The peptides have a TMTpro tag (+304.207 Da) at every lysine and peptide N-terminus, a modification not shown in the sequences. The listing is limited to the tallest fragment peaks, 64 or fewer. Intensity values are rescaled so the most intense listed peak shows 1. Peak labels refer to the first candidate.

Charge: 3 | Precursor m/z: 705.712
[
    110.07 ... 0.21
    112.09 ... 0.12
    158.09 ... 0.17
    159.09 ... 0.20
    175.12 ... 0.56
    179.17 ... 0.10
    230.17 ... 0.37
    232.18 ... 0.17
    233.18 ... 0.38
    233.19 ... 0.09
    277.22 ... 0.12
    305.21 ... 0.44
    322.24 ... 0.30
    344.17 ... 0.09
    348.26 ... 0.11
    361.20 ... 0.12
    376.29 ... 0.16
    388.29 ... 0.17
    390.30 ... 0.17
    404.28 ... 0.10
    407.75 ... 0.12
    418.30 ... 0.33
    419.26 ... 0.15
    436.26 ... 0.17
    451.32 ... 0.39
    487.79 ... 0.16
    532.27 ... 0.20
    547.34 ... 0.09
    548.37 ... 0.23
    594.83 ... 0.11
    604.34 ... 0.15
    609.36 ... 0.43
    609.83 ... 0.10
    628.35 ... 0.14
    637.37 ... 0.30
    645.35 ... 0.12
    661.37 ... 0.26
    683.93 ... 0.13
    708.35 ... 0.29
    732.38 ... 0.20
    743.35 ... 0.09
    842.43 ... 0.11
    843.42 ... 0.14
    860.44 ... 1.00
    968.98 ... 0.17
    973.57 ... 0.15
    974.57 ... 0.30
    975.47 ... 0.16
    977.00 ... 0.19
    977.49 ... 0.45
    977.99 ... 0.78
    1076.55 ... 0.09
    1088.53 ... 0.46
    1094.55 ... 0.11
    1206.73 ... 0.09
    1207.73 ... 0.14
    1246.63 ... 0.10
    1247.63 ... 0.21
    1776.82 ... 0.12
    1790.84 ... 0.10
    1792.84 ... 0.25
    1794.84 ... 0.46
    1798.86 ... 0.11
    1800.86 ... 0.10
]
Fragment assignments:
  175.12 y1 +R
  361.20 y2 +W
  532.27 y4 +GN
  645.35 y5 +L
  732.38 y6 +S
  860.44 y7 +Q
  975.47 y8 +D
  419.26 b1 +N
  708.35 b4 +SSD
  628.35 b6²⁺ +KD
  158.09 y1-NH3
  344.17 y2-NH3
  842.43 y7-H2O
  843.42 y7-NH3
  112.09 imm R-NH3
  159.09 imm W
  305.21 cleaved tag
Best match: NSSDKDQSLGNWR
Certainty: secure
Not ruled out: -
PTMs: only the fixed ones | Chemical formula: C77[13C]14H145N23[15N]4O30 | Cleavages seen: 9 of 12 | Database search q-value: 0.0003 | Source protein: Lamin-B2 (Lmnb2, P21619) | Position in protein: 466-478 | Species: Mus musculus

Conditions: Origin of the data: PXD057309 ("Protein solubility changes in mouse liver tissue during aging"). Sample from Mus musculus. Protein digestion was performed with trypsin. Instrument used: Orbitrap Exploris 480. Fragmentation used: HCD.